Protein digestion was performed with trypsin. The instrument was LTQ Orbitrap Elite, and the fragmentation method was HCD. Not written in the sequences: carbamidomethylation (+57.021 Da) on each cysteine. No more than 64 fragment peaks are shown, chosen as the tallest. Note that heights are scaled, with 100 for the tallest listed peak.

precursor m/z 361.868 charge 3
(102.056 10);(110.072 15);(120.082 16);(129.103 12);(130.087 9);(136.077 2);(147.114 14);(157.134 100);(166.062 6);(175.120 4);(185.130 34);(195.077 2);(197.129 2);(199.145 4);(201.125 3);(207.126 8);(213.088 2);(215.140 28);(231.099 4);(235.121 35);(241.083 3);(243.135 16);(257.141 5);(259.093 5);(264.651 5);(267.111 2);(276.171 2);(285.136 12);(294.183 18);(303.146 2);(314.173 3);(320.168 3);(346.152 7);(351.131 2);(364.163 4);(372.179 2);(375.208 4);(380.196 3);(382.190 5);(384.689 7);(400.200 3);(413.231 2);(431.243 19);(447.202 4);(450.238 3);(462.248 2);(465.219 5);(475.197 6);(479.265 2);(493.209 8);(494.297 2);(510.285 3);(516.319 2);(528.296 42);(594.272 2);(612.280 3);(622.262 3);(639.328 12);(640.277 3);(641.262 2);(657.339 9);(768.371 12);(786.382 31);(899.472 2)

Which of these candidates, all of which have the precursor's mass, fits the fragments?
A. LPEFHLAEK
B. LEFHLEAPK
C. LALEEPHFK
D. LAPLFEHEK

The answer is C, LALEEPHFK. b and y ions matched in the spectrum: 1 for A, 2 for B, 10 for C and 4 for D.

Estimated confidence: confident, 99%
Fragment ions:
147.114 → y1
294.183 → y2
431.243 → y3
528.296 → y4
264.651 → y4++
657.339 → y5
786.382 → y6
899.472 → y7
450.238 → y7++
185.130 → b2
129.103 → y1-H2O
130.087 → y1-NH3
276.171 → y2-H2O
413.231 → y3-H2O
510.285 → y4-H2O
639.328 → y5-H2O
320.168 → y5-H2O++
768.371 → y6-H2O
384.689 → y6-H2O++
157.134 → a2
207.126 → internal PH-CO
215.140 → internal LE-CO
231.099 → internal EE-CO
235.121 → internal PH
241.083 → internal EE-H2O
243.135 → internal LE
257.141 → internal HF-CO
259.093 → internal EE
285.136 → internal HF
314.173 → internal ALE
346.152 → internal EPH-H2O
364.163 → internal EPH
372.179 → internal LEE
382.190 → internal PHF
493.209 → internal EEPH
102.056 → Imm-E
110.072 → Imm-H
120.082 → Imm-F